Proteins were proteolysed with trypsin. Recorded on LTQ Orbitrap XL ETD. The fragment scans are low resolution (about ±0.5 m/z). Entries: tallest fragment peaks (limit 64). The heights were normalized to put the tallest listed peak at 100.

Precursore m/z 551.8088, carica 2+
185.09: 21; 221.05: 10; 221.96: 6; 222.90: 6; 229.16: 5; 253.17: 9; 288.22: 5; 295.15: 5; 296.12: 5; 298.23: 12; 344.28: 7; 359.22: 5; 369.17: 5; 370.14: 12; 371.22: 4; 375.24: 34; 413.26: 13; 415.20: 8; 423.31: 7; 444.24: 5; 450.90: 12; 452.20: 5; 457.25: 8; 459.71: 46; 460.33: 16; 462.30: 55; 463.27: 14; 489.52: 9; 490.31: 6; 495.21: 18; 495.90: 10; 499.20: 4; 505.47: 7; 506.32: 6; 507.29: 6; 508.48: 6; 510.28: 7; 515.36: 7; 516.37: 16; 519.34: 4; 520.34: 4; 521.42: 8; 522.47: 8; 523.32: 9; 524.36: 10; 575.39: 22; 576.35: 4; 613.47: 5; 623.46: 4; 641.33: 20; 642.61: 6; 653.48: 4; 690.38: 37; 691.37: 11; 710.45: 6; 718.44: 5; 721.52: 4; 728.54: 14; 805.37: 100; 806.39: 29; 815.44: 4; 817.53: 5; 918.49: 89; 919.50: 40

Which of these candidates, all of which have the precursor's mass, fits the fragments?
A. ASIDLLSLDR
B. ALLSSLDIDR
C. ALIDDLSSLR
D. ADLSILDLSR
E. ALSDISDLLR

(C)
b and y ions that find a matching peak: 3 for A, 8 for B, 15 for C, 5 for D and 6 for E.

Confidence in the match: near certain, 99%
Explained peaks:
y2+: 288.22
y3+: 375.24
y4+: 462.30
y5+: 575.39
y6+: 690.38
y7+: 805.37
y8+: 918.49
y8++: 459.71
y9++: 516.37
b2+: 185.09
b3+: 298.23
b4+: 413.26
b6+: 641.33
b7+: 728.54
b8+: 815.44
y4-H2O+: 444.24
y8-H2O++: 450.90
b5-H2O+: 510.28
b7-H2O+: 710.45
y4+ M+1: 463.27
y5+ M+1: 576.35
y6+ M+1: 691.37
y7+ M+1: 806.39
y8+ M+1: 919.50